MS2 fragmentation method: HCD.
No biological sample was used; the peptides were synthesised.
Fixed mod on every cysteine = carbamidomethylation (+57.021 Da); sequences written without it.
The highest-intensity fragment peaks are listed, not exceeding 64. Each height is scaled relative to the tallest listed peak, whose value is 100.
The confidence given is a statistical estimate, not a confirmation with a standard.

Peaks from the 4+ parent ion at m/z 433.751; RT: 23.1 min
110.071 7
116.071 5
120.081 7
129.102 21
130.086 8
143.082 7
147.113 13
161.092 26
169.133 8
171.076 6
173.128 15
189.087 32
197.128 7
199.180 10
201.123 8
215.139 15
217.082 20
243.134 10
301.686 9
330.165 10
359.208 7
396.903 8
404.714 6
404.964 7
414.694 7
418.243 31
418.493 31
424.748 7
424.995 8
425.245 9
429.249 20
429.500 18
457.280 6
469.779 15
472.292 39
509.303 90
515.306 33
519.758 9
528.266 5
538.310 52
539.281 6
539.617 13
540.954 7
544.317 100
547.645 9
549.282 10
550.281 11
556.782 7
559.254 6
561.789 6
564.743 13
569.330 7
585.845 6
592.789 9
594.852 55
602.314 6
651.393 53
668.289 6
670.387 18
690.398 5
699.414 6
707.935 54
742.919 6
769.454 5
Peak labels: 147.113 (y1); 469.779 (y8++); 538.310 (y9++); 359.208 (y9+++); 594.852 (y10++); 396.903 (y10+++); 651.393 (y11++); 707.935 (y12++); 472.292 (y12+++); 515.306 (y13+++); 544.317 (y14+++); 189.087 (b2); 129.102 (y1-H2O); 130.086 (y1-NH3); 585.845 (y10-H2O++); 171.076 (b2-H2O); 161.092 (a2); 429.249 (p-H2O++++); 429.500 (p-NH3++++); 215.139 (internal EL-CO); 217.082 (internal SE); 243.134 (internal EL); 330.165 (internal SEL); 110.071 (Imm-H)
Possible sequences: {"TSELILHQRLHTGVK": "99%"}
Modifications: none
Elemental formula: C76H130N24O22
Calculated monoisotopic mass: 1730.9792 Da
Backbone bonds with an ion: 8 of 14
Stretches of unproven order: Q8-V14